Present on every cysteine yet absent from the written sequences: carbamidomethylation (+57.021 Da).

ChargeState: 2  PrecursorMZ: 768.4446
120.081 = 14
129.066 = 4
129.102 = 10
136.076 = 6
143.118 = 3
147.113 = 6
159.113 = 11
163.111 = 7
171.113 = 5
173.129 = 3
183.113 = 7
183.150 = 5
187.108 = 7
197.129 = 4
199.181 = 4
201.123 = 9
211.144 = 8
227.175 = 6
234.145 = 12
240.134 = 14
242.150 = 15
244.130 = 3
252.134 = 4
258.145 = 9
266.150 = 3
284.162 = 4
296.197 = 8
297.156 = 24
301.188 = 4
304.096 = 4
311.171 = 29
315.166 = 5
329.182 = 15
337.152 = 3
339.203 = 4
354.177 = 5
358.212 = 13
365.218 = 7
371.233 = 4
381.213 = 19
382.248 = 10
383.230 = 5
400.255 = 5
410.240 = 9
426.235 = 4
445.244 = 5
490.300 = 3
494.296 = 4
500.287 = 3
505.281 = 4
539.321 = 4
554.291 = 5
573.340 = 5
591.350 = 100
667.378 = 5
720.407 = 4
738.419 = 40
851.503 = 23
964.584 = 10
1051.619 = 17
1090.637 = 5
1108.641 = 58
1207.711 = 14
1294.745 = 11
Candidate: AGLSVGSLLFPLFSK
P(correct): 99%
Also possible: none
Formula: C74H118N16O19
Calculated monoisotopic mass: 1534.8759 Da
Precursor error: -0.8 ppm
Backbone bonds with an ion: 13 of 14
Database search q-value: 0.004
Precursor neutral mass: 1534.875 Da
Peak assignments:
120.081 = 14 [imm(F)]
129.066 = 4 [b2]
129.102 = 10 [y1-H2O]
136.076 = 6 [n/a]
143.118 = 3 [int GL-CO]
147.113 = 6 [y1]
159.113 = 11 [int SV-CO]
163.111 = 7 [n/a]
171.113 = 5 [int GL]
173.129 = 3 [int LS-CO]
183.113 = 7 [int LS-H2O]
183.150 = 5 [int PL-CO]
187.108 = 7 [int SV]
197.129 = 4 [n/a]
199.181 = 4 [int LL-CO]
201.123 = 9 [int LS]
211.144 = 8 [int PL]
227.175 = 6 [int LL]
234.145 = 12 [y2]
240.134 = 14 [int GLS-H2O]
242.150 = 15 [b3]
244.130 = 3 [int SVG]
252.134 = 4 [n/a]
258.145 = 9 [int GLS]
266.150 = 3 [n/a]
284.162 = 4 [n/a]
296.197 = 8 [n/a]
297.156 = 24 [n/a]
301.188 = 4 [a4]
304.096 = 4 [n/a]
311.171 = 29 [b4-H2O]
315.166 = 5 [n/a]
329.182 = 15 [b4]
337.152 = 3 [n/a]
339.203 = 4 [n/a]
354.177 = 5 [n/a]
358.212 = 13 [int LFP]
365.218 = 7 [n/a]
371.233 = 4 [n/a]
381.213 = 19 [y3]
382.248 = 10 [n/a]
383.230 = 5 [n/a]
400.255 = 5 [n/a]
410.240 = 9 [b5-H2O]
426.235 = 4 [n/a]
445.244 = 5 [int PLFS]
490.300 = 3 [n/a]
494.296 = 4 [y4]
500.287 = 3 [n/a]
505.281 = 4 [int FPLF]
539.321 = 4 [n/a]
554.291 = 5 [b7-H2O]
573.340 = 5 [y5-H2O]
591.350 = 100 [y5]
667.378 = 5 [b8-H2O]
720.407 = 4 [y6-H2O]
738.419 = 40 [y6]
851.503 = 23 [y7]
964.584 = 10 [y8]
1051.619 = 17 [y9]
1090.637 = 5 [y10-H2O]
1108.641 = 58 [y10]
1207.711 = 14 [y11]
1294.745 = 11 [y12]

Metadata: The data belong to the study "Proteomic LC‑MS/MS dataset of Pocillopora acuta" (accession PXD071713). Taxonomy: Pocillopora acuta. Digestion protease: trypsin. Instrument: Q Exactive HF, HCD.